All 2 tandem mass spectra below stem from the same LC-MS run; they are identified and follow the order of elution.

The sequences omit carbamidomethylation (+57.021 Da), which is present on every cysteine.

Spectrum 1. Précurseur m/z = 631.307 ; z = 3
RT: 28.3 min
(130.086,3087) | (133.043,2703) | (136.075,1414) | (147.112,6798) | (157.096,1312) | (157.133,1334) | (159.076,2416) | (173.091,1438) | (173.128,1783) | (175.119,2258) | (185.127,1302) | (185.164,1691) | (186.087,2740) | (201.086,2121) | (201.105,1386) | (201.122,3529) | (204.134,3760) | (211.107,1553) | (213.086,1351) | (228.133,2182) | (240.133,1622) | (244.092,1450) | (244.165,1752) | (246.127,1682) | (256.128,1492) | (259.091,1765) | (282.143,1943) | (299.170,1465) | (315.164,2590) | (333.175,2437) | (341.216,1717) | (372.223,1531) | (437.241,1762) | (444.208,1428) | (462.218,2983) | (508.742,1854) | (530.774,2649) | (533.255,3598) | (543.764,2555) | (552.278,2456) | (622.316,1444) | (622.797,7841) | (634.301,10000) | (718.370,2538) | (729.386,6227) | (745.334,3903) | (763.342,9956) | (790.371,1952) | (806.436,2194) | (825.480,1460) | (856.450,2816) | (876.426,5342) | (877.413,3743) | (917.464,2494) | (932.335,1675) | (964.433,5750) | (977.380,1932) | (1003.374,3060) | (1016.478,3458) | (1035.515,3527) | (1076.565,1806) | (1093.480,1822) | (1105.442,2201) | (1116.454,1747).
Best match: KKVEQDAGCLETAEEGK
Conf.: 0.99
Not ruled out: nothing close
Formula: C77H130N22O31S
Protein's organism: Sparus aurata
Observed mass: 1890.899 Da
Residues whose order the peaks leave open: K1-A7
Assignments: 130.09 (y1-NH3), 133.04 (imm. C(cam)), 147.11 (y1), 204.13 (y2), 244.09 (int(DAG)), 315.16 (y3-H2O), 333.18 (y3), 444.21 (y4-H2O), 462.22 (y4), 508.74 (b9++), 533.26 (y5), 634.30 (y6), 745.33 (y7-H2O), 763.34 (y7), 856.45 (b8), 876.43 (y8), 1016.48 (b9), 1093.48 (y10)

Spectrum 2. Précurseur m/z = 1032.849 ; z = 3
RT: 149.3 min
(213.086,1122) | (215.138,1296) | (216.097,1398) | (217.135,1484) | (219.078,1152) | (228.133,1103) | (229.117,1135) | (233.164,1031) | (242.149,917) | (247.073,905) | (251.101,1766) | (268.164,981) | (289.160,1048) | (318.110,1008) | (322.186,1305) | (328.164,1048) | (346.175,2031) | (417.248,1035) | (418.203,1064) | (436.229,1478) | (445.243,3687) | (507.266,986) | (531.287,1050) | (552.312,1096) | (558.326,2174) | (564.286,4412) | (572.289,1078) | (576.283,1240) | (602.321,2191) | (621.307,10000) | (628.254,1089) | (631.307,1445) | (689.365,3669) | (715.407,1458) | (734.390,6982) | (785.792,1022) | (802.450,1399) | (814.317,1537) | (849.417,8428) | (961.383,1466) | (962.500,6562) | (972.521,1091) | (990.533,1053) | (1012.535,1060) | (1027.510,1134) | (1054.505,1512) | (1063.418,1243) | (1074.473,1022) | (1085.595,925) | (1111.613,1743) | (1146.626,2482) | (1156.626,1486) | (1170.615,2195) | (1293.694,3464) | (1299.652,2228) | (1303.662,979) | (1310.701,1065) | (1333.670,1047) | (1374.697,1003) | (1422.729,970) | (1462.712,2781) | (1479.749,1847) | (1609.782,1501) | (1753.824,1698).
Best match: MLPTFVLSTPDGTEQGEFLALDLGGANFR
Conf.: 0.98
Not ruled out: nothing close
Formula: C139H214N34O44S
Protein's organism: Sparus aurata
Observed mass: 3095.525 Da
Residues whose order the peaks leave open: M1-V6, S8-T9, P10-Q15, L19-A20, F28-R29
Assignments: 213.09 (int(PD)), 217.14 (a2), 228.13 (int(LGG)), 229.12 (int(LD)), 322.19 (y2), 328.16 (int(PTF-H2O)), 346.18 (int(PTF)), 436.23 (y3), 445.24 (int(PTFV)), 507.27 (y4), 558.33 (int(PTFVL)), 564.29 (y5), 572.29 (b5-H2O), 621.31 (y6), 628.25 (int(PDGTEQ)), 689.37 (b6), 734.39 (y7), 802.45 (b7), 849.42 (y8), 962.50 (y9), 972.52 (b9-H2O), 990.53 (b9), 1146.63 (y11), 1293.69 (y12), 1422.73 (y13), 1479.75 (y14)

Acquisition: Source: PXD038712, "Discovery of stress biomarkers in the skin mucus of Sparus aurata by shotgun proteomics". Biological source: Sparus aurata. Sample details: material: skin mucus; treatment: hypoxia. Proteins were cut into peptides with trypsin. Instrument | Q Exactive.